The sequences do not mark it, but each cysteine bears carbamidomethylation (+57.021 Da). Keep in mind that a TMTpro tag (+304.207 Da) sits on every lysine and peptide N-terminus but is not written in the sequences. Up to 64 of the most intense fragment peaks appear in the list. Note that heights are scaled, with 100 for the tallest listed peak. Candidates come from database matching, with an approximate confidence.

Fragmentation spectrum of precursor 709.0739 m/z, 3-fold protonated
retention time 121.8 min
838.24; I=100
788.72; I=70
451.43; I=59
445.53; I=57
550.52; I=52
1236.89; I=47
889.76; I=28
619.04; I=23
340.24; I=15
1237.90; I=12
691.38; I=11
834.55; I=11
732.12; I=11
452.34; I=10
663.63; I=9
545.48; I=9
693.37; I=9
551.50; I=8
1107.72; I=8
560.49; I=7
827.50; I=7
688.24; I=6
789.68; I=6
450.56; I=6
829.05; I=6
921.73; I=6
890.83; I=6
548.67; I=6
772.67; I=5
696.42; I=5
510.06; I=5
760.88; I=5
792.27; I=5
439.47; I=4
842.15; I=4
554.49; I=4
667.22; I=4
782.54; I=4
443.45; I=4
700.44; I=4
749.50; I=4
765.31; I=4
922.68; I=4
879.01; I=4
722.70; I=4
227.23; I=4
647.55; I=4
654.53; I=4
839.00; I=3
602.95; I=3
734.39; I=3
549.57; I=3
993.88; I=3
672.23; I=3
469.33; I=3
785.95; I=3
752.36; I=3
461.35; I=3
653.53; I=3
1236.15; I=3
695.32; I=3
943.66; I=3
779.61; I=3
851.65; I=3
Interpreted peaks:
- b12^2+, 838.24
- b11^2+, 788.72
- y1, 451.43
- y5^2+, 445.53
- y2, 550.52
- b8, 1236.89
- y5, 889.76
- b8^2+, 619.04
- b8 13C, 1237.90
- b5, 834.55
- b10^2+, 732.12
- y1 13C, 452.34
- y3, 663.63
- b7-18^2+, 545.48
- y2 13C, 551.50
- b7, 1107.72
- b12-18^2+, 829.05
- b6, 921.73
- y5 13C, 890.83
- y6^2+, 510.06
- b7^2+, 554.49
- b6 13C, 922.68
- y7^2+, 602.95
- b6^2+, 461.35
Top hit: SLTLDSWEPELVK (prob. 0.99)
Mods: only the fixed ones
Formula: C85[13C]14H159N17[15N]4O29
Error: +1.6 ppm
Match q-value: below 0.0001
Protein: Arf-GAP with coiled-coil, ANK repeat and PH domain-containing protein 1 (ACAP1, Q15027)

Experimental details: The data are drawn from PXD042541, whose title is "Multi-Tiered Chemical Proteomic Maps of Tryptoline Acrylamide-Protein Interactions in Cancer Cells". Sample organism: Homo sapiens. The study maps protein targets of stereochemically defined, alkyne-tagged tryptoline acrylamide electrophiles (stereoprobes) in human cancer cells. It combines protein-directed and cysteine-directed activity-based protein profiling of compound-treated cells. Each run appears to combine several compound treatments in one multiplexed sample. Recorded for this sample: strain: Ramos; material: cells. Protease for the digest: trypsin. The data were collected using CID fragmentation. Expect fragment mass errors of up to 0.5 m/z.